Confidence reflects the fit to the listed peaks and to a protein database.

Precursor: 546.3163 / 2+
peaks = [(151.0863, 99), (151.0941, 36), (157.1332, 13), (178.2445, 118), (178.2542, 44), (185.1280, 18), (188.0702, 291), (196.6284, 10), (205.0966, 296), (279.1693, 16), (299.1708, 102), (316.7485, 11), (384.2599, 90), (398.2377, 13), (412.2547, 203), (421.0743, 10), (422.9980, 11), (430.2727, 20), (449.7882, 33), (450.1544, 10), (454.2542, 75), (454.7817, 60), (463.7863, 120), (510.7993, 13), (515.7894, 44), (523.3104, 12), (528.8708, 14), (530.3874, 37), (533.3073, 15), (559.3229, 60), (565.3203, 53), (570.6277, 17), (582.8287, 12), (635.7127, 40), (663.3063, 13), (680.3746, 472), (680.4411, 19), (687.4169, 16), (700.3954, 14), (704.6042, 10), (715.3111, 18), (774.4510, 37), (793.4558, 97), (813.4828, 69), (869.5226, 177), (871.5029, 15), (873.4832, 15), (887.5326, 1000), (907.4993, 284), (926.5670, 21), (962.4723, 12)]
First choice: ALNLFKSIW (confidence 99%)
Modifications: none
Formula: C54H82N12O12
Error: +0.5 ppm
Bond coverage: 8 of 8
From protein: Guanine nucleotide-binding protein G(s) subunit alpha isoforms short (GNAS, P63092)
Protein positions: 269-277
Organism: Homo sapiens
Stretches of unproven order: none
Interpreted peaks:
* 157.1332 = a(2)
* 185.1280 = b(2)
* 205.0966 = y(1)
* 299.1708 = b(3)
* 384.2599 = a(4)
* 412.2547 = b(4)
* 454.2542 = y(7)(2+)
* 510.7993 = y(8)(2+)
* 533.3073 = y(4)
* 559.3229 = b(5)
* 680.3746 = y(5)
* 687.4169 = b(6)
* 774.4510 = b(7)
* 793.4558 = y(6)
* 869.5226 = b(8)-H2O
* 887.5326 = b(8)
* 907.4993 = y(7)

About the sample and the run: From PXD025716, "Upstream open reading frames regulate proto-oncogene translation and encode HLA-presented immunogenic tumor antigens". Sample species: Homo sapiens. Experimental condition: material: CD34-enriched hematopoietic progenitor cells from mobilized blood; clinical group: benign (no hematological malignancy); extract: HLA class I peptides (W6/32 immunoaffinity); method: nano-LC-MS/MS, Orbitrap Fusion Lumos, CID, positive. Measurement was carried out with no protease digestion. Fragmentation by CID.